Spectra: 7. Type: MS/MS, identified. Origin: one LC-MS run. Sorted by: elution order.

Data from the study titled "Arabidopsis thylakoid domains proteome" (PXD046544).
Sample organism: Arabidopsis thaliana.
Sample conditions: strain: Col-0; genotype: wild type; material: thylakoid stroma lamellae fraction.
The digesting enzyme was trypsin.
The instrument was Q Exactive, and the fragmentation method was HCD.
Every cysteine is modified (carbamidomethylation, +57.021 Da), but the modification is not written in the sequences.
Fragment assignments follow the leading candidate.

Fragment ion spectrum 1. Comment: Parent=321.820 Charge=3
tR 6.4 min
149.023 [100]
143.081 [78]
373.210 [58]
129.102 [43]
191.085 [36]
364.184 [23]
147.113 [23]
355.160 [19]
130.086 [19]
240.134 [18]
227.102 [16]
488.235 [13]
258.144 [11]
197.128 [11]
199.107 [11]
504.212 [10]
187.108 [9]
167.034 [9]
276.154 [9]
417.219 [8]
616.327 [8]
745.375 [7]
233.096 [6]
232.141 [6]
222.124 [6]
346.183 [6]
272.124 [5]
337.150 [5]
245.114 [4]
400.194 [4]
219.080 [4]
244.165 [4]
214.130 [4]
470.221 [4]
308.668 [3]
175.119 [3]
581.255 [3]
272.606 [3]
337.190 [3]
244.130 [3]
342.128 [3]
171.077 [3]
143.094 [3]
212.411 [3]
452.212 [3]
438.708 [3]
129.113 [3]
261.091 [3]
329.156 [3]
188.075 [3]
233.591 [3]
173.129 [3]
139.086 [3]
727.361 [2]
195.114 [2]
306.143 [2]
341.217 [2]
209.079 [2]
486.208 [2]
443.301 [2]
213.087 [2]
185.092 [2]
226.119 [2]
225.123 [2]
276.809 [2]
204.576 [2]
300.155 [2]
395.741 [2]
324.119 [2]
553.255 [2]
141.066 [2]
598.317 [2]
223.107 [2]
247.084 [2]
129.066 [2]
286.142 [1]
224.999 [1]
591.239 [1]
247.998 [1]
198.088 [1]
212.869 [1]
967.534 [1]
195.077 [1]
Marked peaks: 129.102 is y1-H2O | 130.086 is y1-NH3 | 147.113 is y1 | 187.108 is y3^2 | 191.085 is a2 | 219.080 is b2 | 258.144 is y2-H2O | 276.154 is y2 | 300.155 is y5-NH3^2 | 308.668 is y5^2 | 324.119 is internal-DPE-H2O | 342.128 is internal-DPE | 364.184 is y6-H2O^2 | 373.210 is y3 | 438.708 is y7^2 | 470.221 is y4-H2O | 488.235 is y4 | 504.212 is internal-MEKD | 591.239 is b5 | 598.317 is y5-H2O | 616.327 is y5 | 727.361 is y6-H2O | 745.375 is y6
Candidate peptides:
1. SMEKDPEK (confident)

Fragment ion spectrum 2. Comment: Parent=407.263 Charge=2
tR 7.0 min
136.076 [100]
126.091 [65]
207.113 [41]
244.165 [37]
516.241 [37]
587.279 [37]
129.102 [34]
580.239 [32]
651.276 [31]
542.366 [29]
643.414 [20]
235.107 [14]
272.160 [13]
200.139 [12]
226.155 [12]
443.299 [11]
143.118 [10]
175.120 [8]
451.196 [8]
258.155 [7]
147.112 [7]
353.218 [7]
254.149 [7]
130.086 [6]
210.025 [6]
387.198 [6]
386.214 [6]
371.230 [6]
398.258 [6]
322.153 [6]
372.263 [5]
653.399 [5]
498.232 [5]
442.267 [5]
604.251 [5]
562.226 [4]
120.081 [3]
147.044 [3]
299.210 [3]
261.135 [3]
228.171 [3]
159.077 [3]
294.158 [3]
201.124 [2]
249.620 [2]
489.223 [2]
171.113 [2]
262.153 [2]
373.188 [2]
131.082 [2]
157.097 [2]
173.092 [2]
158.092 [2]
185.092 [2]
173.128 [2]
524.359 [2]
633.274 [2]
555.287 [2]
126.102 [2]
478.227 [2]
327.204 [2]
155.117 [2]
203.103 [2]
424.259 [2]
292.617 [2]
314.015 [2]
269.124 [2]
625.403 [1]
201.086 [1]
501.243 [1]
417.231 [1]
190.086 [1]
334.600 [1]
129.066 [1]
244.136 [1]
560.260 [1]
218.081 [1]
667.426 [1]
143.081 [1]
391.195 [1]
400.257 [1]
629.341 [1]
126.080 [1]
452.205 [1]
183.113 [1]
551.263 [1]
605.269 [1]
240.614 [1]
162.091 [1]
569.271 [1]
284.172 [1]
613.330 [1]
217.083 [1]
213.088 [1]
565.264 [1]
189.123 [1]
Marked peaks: 129.102 is y1-H2O | 130.086 is y1-NH3 | 147.112 is y1 | 173.092 is b2 | 226.155 is y2-H2O | 244.165 is y2 | 254.149 is b3-H2O | 272.160 is b3 | 353.218 is b4-H2O | 371.230 is b4 | 372.263 is y3 | 398.258 is prec-H2O^2 | 424.259 is b5-H2O | 442.267 is b5 | 443.299 is y4 | 542.366 is y5 | 667.426 is b7
Candidate peptides:
1. ATVVAKPK (confident)

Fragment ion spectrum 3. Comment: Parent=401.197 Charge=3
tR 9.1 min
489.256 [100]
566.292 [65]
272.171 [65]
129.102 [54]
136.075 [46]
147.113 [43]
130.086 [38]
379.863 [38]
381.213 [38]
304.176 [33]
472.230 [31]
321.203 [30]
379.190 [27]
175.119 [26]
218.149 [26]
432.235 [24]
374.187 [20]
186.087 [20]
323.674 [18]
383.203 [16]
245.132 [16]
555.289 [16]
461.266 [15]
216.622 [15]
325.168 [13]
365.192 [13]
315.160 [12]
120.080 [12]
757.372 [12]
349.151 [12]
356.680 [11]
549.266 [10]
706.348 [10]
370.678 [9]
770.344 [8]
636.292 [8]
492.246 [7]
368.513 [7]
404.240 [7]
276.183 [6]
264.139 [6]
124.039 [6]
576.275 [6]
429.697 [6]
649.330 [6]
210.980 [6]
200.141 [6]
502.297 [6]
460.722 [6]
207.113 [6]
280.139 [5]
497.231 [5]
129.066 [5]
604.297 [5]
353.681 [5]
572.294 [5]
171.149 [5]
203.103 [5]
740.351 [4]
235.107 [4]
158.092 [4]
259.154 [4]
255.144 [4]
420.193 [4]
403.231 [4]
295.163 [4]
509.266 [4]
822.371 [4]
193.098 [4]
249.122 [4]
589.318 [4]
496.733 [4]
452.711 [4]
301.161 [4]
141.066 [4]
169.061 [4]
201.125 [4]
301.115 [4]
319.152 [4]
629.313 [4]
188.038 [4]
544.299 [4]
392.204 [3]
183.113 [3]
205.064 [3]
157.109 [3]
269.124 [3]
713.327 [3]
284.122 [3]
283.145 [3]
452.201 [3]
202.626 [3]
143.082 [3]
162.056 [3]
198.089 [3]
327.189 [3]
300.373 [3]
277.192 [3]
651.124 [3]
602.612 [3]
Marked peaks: 120.080 is immonium F | 129.102 is y1-H2O | 130.086 is y1-NH3 | 136.075 is immonium Y | 147.113 is y1 | 158.092 is internal-QG-CO | 186.087 is internal-QG | 200.141 is y2-H2O | 201.125 is y2-NH3 | 205.064 is internal-GM[Oxidation] | 207.113 is internal-YA-CO | 216.622 is b3^2 | 218.149 is y2 | 235.107 is internal-YA | 245.132 is b4^2 | 276.183 is a2 | 304.176 is b2 | 349.151 is internal-GQY | 379.863 is prec-CH4SO^3 | 381.213 is y3 | 404.240 is a3 | 432.235 is b3 | 472.230 is b4-NH3 | 489.256 is b4 | 492.246 is y4-NH3 | 509.266 is y4 | 549.266 is y5-NH3 | 566.292 is y5 | 572.294 is b5-CH4SO | 629.313 is b6-CH4SO | 636.292 is b5 | 649.330 is y6-CH4SO | 706.348 is y7-CH4SO | 713.327 is y6 | 757.372 is b7-CH4SO | 770.344 is y7
Candidate peptides:
1. RFQGM[Oxidation]GQYAK (confident)

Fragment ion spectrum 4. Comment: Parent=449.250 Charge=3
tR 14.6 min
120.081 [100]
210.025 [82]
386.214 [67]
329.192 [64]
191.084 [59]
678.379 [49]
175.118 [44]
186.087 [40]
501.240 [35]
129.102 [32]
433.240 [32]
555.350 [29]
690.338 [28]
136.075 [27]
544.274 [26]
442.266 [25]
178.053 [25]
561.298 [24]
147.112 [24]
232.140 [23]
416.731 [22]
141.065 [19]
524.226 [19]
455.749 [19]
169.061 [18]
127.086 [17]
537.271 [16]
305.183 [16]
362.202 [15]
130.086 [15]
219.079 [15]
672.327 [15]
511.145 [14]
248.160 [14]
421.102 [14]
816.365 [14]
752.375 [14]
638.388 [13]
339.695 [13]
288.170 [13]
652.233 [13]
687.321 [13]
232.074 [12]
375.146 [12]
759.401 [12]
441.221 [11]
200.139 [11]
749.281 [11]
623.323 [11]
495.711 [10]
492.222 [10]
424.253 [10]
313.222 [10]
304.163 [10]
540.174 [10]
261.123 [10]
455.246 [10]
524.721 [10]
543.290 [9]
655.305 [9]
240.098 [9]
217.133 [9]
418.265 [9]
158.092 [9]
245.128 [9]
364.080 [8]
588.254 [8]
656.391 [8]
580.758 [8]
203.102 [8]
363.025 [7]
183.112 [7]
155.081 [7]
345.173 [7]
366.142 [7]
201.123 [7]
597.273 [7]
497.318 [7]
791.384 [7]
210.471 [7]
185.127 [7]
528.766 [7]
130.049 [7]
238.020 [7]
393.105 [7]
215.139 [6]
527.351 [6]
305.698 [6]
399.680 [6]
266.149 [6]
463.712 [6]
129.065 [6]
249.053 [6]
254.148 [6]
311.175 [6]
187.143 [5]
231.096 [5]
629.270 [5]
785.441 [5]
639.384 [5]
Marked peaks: 129.102 is y1-H2O | 130.086 is y1-NH3 | 147.112 is y1 | 183.112 is b2-NH3 | 200.139 is b2 | 248.160 is y2 | 313.222 is b3 | 345.173 is y3-NH3 | 362.202 is y3 | 424.253 is b4-H2O | 433.240 is y4 | 442.266 is b4 | 527.351 is a5 | 543.290 is y5-H2O | 544.274 is y5-NH3 | 555.350 is b5 | 561.298 is y5 | 638.388 is b6-H2O | 656.391 is b6 | 672.327 is y6-H2O | 690.338 is y6 | 785.441 is b7 | 791.384 is y7
Candidate peptides:
1. KAIELTEQANTK (confident)

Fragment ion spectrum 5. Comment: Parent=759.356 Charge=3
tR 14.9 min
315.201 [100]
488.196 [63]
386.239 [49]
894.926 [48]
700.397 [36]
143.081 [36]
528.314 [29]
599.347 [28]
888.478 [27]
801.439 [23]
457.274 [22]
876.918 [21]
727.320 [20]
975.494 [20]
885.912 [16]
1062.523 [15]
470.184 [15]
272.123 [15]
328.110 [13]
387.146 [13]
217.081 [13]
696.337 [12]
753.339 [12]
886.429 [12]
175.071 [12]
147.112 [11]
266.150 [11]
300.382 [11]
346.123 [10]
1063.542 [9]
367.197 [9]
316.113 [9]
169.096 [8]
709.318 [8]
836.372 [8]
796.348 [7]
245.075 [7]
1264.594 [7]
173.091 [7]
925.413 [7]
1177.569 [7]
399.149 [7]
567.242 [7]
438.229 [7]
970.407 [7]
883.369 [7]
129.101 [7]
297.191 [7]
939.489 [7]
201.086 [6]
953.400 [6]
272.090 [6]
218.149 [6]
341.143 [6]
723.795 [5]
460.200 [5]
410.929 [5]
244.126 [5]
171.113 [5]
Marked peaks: 129.101 is y1-H2O | 143.081 is b2 | 147.112 is y1 | 169.096 is internal-PA | 173.091 is internal-AT | 175.071 is internal-SS | 201.086 is internal-AE | 217.081 is internal-DT | 218.149 is y2 | 244.126 is a3 | 245.075 is internal-ED | 266.150 is internal-PPA | 272.123 is b3 | 297.191 is y3-H2O | 315.201 is y3 | 316.113 is internal-AED | 328.110 is internal-EDT-H2O | 346.123 is internal-EDT | 367.197 is internal-TPPA | 386.239 is y4 | 387.146 is b4 | 457.274 is y5 | 460.200 is a5 | 470.184 is b5-H2O | 488.196 is b5 | 528.314 is y6 | 567.242 is b6-H2O | 599.347 is y7 | 700.397 is y8 | 753.339 is b8 | 801.439 is y9 | 836.372 is b9-H2O | 885.912 is y20-H2O^2 | 886.429 is y20-NH3^2 | 888.478 is y10 | 894.926 is y20^2 | 925.413 is b10 | 975.494 is y11 | 1062.523 is y12 | 1177.569 is y13 | 1264.594 is y14
Candidate peptides:
1. AAEDTPPATASSDSSSTTAAAAPAK (confident)

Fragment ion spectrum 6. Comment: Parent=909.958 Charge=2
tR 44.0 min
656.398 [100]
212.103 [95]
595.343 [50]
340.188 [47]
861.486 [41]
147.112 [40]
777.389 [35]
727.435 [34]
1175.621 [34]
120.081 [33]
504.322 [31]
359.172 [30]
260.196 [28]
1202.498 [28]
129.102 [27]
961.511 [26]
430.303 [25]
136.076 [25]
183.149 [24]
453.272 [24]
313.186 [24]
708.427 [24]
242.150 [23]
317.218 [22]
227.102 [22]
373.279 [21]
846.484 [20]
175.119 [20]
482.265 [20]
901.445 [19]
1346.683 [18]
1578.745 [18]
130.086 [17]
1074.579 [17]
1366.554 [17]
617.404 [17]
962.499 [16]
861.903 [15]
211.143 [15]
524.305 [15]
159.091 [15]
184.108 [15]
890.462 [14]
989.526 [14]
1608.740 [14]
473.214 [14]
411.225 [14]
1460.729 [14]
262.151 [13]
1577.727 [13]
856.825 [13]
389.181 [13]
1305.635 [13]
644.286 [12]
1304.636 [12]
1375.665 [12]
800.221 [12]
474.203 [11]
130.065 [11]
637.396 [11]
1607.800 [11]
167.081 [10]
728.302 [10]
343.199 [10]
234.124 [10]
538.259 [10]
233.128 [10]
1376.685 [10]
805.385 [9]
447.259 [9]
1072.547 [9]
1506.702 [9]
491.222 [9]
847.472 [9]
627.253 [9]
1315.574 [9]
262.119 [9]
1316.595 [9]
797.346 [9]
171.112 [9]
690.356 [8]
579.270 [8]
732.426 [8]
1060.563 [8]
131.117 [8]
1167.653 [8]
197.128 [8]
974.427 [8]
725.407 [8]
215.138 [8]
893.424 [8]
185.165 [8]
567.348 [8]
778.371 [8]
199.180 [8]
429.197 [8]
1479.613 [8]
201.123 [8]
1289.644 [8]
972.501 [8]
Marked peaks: 120.081 is immonium F | 175.119 is y1 | 242.150 is b2 | 313.186 is b3 | 538.259 is y4 | 861.486 is y7 | 901.445 is prec-NH3^2 | 972.501 is y8-NH3 | 989.526 is y8 | 1060.563 is y9 | 1175.621 is y10 | 1304.636 is y11 | 1305.635 is y11 M+1 | 1375.665 is y12 | 1506.702 is y13 | 1577.727 is y14
Candidate peptides:
1. IQAMAEDAQPLLSEFR (confident)

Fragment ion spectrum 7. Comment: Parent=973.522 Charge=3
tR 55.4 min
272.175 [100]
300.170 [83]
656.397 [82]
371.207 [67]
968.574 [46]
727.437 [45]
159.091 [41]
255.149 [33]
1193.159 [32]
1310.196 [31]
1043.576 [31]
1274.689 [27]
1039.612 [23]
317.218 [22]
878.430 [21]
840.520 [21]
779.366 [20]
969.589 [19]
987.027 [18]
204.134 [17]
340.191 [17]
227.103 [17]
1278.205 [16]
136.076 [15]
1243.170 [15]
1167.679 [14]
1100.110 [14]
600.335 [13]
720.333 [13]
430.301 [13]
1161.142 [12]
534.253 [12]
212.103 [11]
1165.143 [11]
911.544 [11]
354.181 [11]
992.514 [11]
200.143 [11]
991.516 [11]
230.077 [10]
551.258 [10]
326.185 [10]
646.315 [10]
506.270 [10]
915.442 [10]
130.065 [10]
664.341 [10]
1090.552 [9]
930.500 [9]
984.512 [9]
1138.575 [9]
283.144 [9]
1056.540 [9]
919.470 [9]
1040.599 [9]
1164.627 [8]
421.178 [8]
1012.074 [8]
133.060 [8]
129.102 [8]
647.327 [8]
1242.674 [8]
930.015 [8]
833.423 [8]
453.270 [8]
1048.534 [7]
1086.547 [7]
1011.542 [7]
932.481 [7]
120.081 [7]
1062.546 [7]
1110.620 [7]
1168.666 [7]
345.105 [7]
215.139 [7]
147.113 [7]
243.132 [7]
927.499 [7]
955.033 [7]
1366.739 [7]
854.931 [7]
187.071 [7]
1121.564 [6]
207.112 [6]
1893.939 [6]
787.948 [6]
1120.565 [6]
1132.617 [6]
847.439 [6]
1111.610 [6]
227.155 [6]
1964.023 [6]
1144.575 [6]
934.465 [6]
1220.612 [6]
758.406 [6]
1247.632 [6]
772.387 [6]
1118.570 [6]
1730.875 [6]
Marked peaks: 120.081 is immonium F | 129.102 is y1-H2O | 136.076 is immonium Y | 147.113 is y1 | 159.091 is immonium W | 187.071 is internal-GE | 204.134 is y2 | 215.139 is internal-EI-CO | 227.103 is internal-PE | 243.132 is internal-EI | 272.175 is a2 | 300.170 is b2 | 317.218 is y3 | 371.207 is b3 | 430.301 is y4 | 453.270 is internal-PEIL | 656.397 is y6 | 720.333 is b6 | 727.437 is y7 | 833.423 is b7 | 840.520 is y8 | 911.544 is y9 | 930.015 is y19^2 | 955.033 is y20-CH4SO^2 | 968.574 is y10 | 987.027 is y20^2 | 1039.612 is y11 | 1043.576 is y21^2 | 1100.110 is y22^2 | 1164.627 is y23^2 | 1167.679 is y13 | 1193.159 is y24^2 | 1242.674 is y25-CH4SO^2 | 1243.170 is y25-CH4SO^2 M+1 | 1274.689 is y25^2 | 1278.205 is y26-CH4SO^2 | 1310.196 is y26^2 | 1366.739 is y27^2
Candidate peptides:
1. WLAYGEIINGRFAM[Oxidation]LGAAGAIAPEILGK (confident)